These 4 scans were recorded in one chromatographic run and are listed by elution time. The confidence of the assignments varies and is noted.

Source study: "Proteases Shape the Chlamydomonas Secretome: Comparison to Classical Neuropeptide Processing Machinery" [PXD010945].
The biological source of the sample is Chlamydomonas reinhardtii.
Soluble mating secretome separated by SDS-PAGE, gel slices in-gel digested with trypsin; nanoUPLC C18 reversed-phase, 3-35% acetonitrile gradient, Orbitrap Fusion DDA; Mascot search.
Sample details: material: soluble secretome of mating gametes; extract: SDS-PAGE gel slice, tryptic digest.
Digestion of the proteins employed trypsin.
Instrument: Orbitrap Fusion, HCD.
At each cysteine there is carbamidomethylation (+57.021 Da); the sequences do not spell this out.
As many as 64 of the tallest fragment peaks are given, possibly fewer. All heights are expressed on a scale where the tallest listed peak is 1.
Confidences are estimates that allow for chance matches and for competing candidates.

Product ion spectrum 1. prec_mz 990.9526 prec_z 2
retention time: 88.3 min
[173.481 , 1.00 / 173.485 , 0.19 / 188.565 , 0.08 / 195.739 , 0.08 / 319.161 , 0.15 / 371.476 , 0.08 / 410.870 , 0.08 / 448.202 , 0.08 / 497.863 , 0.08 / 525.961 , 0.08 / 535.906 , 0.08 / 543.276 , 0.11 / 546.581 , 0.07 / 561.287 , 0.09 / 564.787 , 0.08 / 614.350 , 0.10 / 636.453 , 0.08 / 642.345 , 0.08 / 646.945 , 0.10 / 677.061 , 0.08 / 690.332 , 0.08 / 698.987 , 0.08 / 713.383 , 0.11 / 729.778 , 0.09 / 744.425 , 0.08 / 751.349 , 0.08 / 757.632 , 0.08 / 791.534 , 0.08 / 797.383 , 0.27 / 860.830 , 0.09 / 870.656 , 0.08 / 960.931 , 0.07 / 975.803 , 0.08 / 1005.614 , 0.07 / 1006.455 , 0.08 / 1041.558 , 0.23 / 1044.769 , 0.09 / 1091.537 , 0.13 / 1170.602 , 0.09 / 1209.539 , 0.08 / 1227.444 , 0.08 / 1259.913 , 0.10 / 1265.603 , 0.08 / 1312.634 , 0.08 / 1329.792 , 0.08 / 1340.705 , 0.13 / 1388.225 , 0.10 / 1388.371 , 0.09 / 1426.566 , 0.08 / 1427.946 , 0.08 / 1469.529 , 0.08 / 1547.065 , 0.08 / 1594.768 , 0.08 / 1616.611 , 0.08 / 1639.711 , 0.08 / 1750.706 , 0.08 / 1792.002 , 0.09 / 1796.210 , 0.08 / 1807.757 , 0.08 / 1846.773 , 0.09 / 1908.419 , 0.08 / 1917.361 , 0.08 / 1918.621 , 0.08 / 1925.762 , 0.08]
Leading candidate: DASNPNAGYGITCVLEDGK (very likely)
Elemental formula: C82H129N23O32S
Precursor mass error: +0.6 ppm
Peak identities:
[173.481 , 1.00 [unknown] / 173.485 , 0.19 [unknown] / 188.565 , 0.08 [unknown] / 195.739 , 0.08 [unknown] / 319.161 , 0.15 [y3] / 371.476 , 0.08 [unknown] / 410.870 , 0.08 [unknown] / 448.202 , 0.08 [y4] / 497.863 , 0.08 [unknown] / 525.961 , 0.08 [unknown] / 535.906 , 0.08 [unknown] / 543.276 , 0.11 [y5-H2O] / 546.581 , 0.07 [unknown] / 561.287 , 0.09 [y5] / 564.787 , 0.08 [unknown] / 614.350 , 0.10 [unknown] / 636.453 , 0.08 [unknown] / 642.345 , 0.08 [y6-H2O] / 646.945 , 0.10 [unknown] / 677.061 , 0.08 [unknown] / 690.332 , 0.08 [unknown] / 698.987 , 0.08 [unknown] / 713.383 , 0.11 [unknown] / 729.778 , 0.09 [unknown] / 744.425 , 0.08 [unknown] / 751.349 , 0.08 [unknown] / 757.632 , 0.08 [unknown] / 791.534 , 0.08 [unknown] / 797.383 , 0.27 [y15(2+)] / 860.830 , 0.09 [unknown] / 870.656 , 0.08 [unknown] / 960.931 , 0.07 [unknown] / 975.803 , 0.08 [unknown] / 1005.614 , 0.07 [unknown] / 1006.455 , 0.08 [unknown] / 1041.558 , 0.23 [unknown] / 1044.769 , 0.09 [unknown] / 1091.537 , 0.13 [y10] / 1170.602 , 0.09 [unknown] / 1209.539 , 0.08 [unknown] / 1227.444 , 0.08 [unknown] / 1259.913 , 0.10 [unknown] / 1265.603 , 0.08 [unknown] / 1312.634 , 0.08 [unknown] / 1329.792 , 0.08 [unknown] / 1340.705 , 0.13 [unknown] / 1388.225 , 0.10 [unknown] / 1388.371 , 0.09 [unknown] / 1426.566 , 0.08 [unknown] / 1427.946 , 0.08 [unknown] / 1469.529 , 0.08 [unknown] / 1547.065 , 0.08 [unknown] / 1594.768 , 0.08 [unknown] / 1616.611 , 0.08 [unknown] / 1639.711 , 0.08 [unknown] / 1750.706 , 0.08 [unknown] / 1792.002 , 0.09 [unknown] / 1796.210 , 0.08 [unknown] / 1807.757 , 0.08 [unknown] / 1846.773 , 0.09 [unknown] / 1908.419 , 0.08 [unknown] / 1917.361 , 0.08 [unknown] / 1918.621 , 0.08 [unknown] / 1925.762 , 0.08 [unknown]]

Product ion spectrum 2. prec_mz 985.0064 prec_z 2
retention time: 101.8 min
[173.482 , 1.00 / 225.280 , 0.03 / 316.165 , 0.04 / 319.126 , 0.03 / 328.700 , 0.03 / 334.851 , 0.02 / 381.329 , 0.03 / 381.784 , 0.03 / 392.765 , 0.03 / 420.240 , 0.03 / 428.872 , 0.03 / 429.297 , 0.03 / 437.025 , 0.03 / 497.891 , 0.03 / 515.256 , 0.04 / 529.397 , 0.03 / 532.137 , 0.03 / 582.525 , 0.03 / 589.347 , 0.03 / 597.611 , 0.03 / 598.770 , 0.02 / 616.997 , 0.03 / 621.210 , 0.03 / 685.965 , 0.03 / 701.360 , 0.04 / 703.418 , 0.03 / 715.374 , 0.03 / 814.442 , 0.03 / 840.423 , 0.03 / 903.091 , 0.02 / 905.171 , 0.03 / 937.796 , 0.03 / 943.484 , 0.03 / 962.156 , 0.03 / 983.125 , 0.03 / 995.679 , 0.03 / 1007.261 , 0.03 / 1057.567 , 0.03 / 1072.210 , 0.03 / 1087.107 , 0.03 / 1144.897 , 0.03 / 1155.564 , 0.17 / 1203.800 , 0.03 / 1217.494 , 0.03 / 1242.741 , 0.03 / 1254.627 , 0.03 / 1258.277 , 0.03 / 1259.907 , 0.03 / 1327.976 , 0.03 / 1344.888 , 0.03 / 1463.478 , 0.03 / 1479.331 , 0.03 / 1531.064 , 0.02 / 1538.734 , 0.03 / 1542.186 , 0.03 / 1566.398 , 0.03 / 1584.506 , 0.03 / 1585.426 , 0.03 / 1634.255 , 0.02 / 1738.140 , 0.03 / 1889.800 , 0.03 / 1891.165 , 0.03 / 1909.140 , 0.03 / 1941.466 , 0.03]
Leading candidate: ITGQPFAVPDLDTPINDR (toss-up)
Peak identities:
[173.482 , 1.00 [unknown] / 225.280 , 0.03 [unknown] / 316.165 , 0.04 [unknown] / 319.126 , 0.03 [unknown] / 328.700 , 0.03 [unknown] / 334.851 , 0.02 [unknown] / 381.329 , 0.03 [unknown] / 381.784 , 0.03 [unknown] / 392.765 , 0.03 [unknown] / 420.240 , 0.03 [unknown] / 428.872 , 0.03 [unknown] / 429.297 , 0.03 [unknown] / 437.025 , 0.03 [unknown] / 497.891 , 0.03 [unknown] / 515.256 , 0.04 [unknown] / 529.397 , 0.03 [unknown] / 532.137 , 0.03 [unknown] / 582.525 , 0.03 [unknown] / 589.347 , 0.03 [unknown] / 597.611 , 0.03 [unknown] / 598.770 , 0.02 [unknown] / 616.997 , 0.03 [unknown] / 621.210 , 0.03 [unknown] / 685.965 , 0.03 [unknown] / 701.360 , 0.04 [unknown] / 703.418 , 0.03 [unknown] / 715.374 , 0.03 [b7] / 814.442 , 0.03 [b8] / 840.423 , 0.03 [y15-H2O(2+)] / 903.091 , 0.02 [unknown] / 905.171 , 0.03 [unknown] / 937.796 , 0.03 [unknown] / 943.484 , 0.03 [y8] / 962.156 , 0.03 [unknown] / 983.125 , 0.03 [unknown] / 995.679 , 0.03 [unknown] / 1007.261 , 0.03 [unknown] / 1057.567 , 0.03 [unknown] / 1072.210 , 0.03 [unknown] / 1087.107 , 0.03 [unknown] / 1144.897 , 0.03 [unknown] / 1155.564 , 0.17 [y10] / 1203.800 , 0.03 [unknown] / 1217.494 , 0.03 [unknown] / 1242.741 , 0.03 [unknown] / 1254.627 , 0.03 [b12] / 1258.277 , 0.03 [unknown] / 1259.907 , 0.03 [unknown] / 1327.976 , 0.03 [unknown] / 1344.888 , 0.03 [unknown] / 1463.478 , 0.03 [unknown] / 1479.331 , 0.03 [unknown] / 1531.064 , 0.02 [unknown] / 1538.734 , 0.03 [unknown] / 1542.186 , 0.03 [unknown] / 1566.398 , 0.03 [unknown] / 1584.506 , 0.03 [unknown] / 1585.426 , 0.03 [unknown] / 1634.255 , 0.02 [unknown] / 1738.140 , 0.03 [unknown] / 1889.800 , 0.03 [unknown] / 1891.165 , 0.03 [unknown] / 1909.140 , 0.03 [unknown] / 1941.466 , 0.03 [unknown]]

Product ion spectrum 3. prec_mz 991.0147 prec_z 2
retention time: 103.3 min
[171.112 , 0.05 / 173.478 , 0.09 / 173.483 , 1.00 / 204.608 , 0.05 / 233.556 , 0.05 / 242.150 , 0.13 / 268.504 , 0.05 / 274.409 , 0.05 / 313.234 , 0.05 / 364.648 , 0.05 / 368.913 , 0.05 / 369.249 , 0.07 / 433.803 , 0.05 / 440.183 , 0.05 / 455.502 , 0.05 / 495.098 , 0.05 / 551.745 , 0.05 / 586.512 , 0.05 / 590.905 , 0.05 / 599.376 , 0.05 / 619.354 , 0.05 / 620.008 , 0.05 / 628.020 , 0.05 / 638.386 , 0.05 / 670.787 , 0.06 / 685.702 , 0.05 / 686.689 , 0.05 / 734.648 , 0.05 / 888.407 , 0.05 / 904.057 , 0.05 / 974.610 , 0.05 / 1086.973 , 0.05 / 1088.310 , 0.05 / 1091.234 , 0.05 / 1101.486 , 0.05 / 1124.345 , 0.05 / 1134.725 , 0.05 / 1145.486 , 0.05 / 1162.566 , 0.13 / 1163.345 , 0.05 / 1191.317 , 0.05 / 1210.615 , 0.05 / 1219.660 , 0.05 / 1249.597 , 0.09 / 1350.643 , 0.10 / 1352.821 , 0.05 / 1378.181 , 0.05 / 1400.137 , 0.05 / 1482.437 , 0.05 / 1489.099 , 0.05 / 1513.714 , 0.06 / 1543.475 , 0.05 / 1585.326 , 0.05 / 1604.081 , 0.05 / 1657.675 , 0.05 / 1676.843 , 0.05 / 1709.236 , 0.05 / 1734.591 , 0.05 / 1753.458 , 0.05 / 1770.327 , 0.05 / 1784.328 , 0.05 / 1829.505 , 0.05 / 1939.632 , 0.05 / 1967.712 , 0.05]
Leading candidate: VAALLYTSPNNPLGTMYR (very likely)
Elemental formula: C89H141N23O26S
Precursor mass error: +0.5 ppm
Peak identities:
[171.112 , 0.05 [b2] / 173.478 , 0.09 [unknown] / 173.483 , 1.00 [unknown] / 204.608 , 0.05 [unknown] / 233.556 , 0.05 [unknown] / 242.150 , 0.13 [b3] / 268.504 , 0.05 [unknown] / 274.409 , 0.05 [unknown] / 313.234 , 0.05 [unknown] / 364.648 , 0.05 [unknown] / 368.913 , 0.05 [unknown] / 369.249 , 0.07 [unknown] / 433.803 , 0.05 [unknown] / 440.183 , 0.05 [unknown] / 455.502 , 0.05 [unknown] / 495.098 , 0.05 [unknown] / 551.745 , 0.05 [unknown] / 586.512 , 0.05 [unknown] / 590.905 , 0.05 [unknown] / 599.376 , 0.05 [unknown] / 619.354 , 0.05 [unknown] / 620.008 , 0.05 [unknown] / 628.020 , 0.05 [unknown] / 638.386 , 0.05 [unknown] / 670.787 , 0.06 [unknown] / 685.702 , 0.05 [unknown] / 686.689 , 0.05 [unknown] / 734.648 , 0.05 [unknown] / 888.407 , 0.05 [unknown] / 904.057 , 0.05 [unknown] / 974.610 , 0.05 [unknown] / 1086.973 , 0.05 [unknown] / 1088.310 , 0.05 [unknown] / 1091.234 , 0.05 [unknown] / 1101.486 , 0.05 [unknown] / 1124.345 , 0.05 [unknown] / 1134.725 , 0.05 [unknown] / 1145.486 , 0.05 [unknown] / 1162.566 , 0.13 [y10] / 1163.345 , 0.05 [unknown] / 1191.317 , 0.05 [unknown] / 1210.615 , 0.05 [unknown] / 1219.660 , 0.05 [unknown] / 1249.597 , 0.09 [y11] / 1350.643 , 0.10 [y12] / 1352.821 , 0.05 [unknown] / 1378.181 , 0.05 [unknown] / 1400.137 , 0.05 [unknown] / 1482.437 , 0.05 [unknown] / 1489.099 , 0.05 [unknown] / 1513.714 , 0.06 [y13] / 1543.475 , 0.05 [unknown] / 1585.326 , 0.05 [unknown] / 1604.081 , 0.05 [unknown] / 1657.675 , 0.05 [unknown] / 1676.843 , 0.05 [unknown] / 1709.236 , 0.05 [unknown] / 1734.591 , 0.05 [unknown] / 1753.458 , 0.05 [unknown] / 1770.327 , 0.05 [unknown] / 1784.328 , 0.05 [unknown] / 1829.505 , 0.05 [unknown] / 1939.632 , 0.05 [unknown] / 1967.712 , 0.05 [unknown]]

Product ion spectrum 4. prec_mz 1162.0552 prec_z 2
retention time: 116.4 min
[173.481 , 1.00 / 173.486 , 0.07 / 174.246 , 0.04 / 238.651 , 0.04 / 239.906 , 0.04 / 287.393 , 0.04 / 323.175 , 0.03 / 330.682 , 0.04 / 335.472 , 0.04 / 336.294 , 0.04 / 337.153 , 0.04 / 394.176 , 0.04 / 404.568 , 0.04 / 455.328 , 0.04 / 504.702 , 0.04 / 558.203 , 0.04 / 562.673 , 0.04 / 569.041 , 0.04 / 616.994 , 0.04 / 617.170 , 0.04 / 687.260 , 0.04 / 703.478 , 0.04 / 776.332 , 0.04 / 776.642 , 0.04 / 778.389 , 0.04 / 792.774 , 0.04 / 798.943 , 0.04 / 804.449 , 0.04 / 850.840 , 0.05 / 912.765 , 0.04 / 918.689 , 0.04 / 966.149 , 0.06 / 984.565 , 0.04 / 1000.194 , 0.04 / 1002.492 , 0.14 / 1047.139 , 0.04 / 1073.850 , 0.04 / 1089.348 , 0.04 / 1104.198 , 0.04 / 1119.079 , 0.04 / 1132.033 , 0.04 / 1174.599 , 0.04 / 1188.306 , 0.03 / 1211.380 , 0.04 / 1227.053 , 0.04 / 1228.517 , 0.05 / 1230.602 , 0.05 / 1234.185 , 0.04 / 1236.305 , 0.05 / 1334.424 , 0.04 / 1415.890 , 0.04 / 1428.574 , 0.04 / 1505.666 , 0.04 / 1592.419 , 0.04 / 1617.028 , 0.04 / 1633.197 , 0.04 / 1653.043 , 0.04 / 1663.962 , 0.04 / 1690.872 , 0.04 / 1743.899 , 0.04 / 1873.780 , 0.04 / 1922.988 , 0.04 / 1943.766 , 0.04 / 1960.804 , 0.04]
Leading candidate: EPDSEPLPEVLDPEIEDMIR (toss-up)
Peak identities:
[173.481 , 1.00 [unknown] / 173.486 , 0.07 [unknown] / 174.246 , 0.04 [unknown] / 238.651 , 0.04 [unknown] / 239.906 , 0.04 [unknown] / 287.393 , 0.04 [unknown] / 323.175 , 0.03 [unknown] / 330.682 , 0.04 [unknown] / 335.472 , 0.04 [unknown] / 336.294 , 0.04 [unknown] / 337.153 , 0.04 [unknown] / 394.176 , 0.04 [unknown] / 404.568 , 0.04 [unknown] / 455.328 , 0.04 [unknown] / 504.702 , 0.04 [unknown] / 558.203 , 0.04 [b5] / 562.673 , 0.04 [unknown] / 569.041 , 0.04 [unknown] / 616.994 , 0.04 [unknown] / 617.170 , 0.04 [unknown] / 687.260 , 0.04 [unknown] / 703.478 , 0.04 [unknown] / 776.332 , 0.04 [unknown] / 776.642 , 0.04 [unknown] / 778.389 , 0.04 [y13(2+)] / 792.774 , 0.04 [unknown] / 798.943 , 0.04 [unknown] / 804.449 , 0.04 [unknown] / 850.840 , 0.05 [unknown] / 912.765 , 0.04 [unknown] / 918.689 , 0.04 [unknown] / 966.149 , 0.06 [unknown] / 984.565 , 0.04 [unknown] / 1000.194 , 0.04 [unknown] / 1002.492 , 0.14 [y8] / 1047.139 , 0.04 [unknown] / 1073.850 , 0.04 [unknown] / 1089.348 , 0.04 [unknown] / 1104.198 , 0.04 [unknown] / 1119.079 , 0.04 [unknown] / 1132.033 , 0.04 [unknown] / 1174.599 , 0.04 [unknown] / 1188.306 , 0.03 [unknown] / 1211.380 , 0.04 [unknown] / 1227.053 , 0.04 [unknown] / 1228.517 , 0.05 [unknown] / 1230.602 , 0.05 [y10] / 1234.185 , 0.04 [unknown] / 1236.305 , 0.05 [unknown] / 1334.424 , 0.04 [unknown] / 1415.890 , 0.04 [unknown] / 1428.574 , 0.04 [unknown] / 1505.666 , 0.04 [unknown] / 1592.419 , 0.04 [unknown] / 1617.028 , 0.04 [unknown] / 1633.197 , 0.04 [unknown] / 1653.043 , 0.04 [unknown] / 1663.962 , 0.04 [unknown] / 1690.872 , 0.04 [unknown] / 1743.899 , 0.04 [unknown] / 1873.780 , 0.04 [unknown] / 1922.988 , 0.04 [unknown] / 1943.766 , 0.04 [unknown] / 1960.804 , 0.04 [unknown]]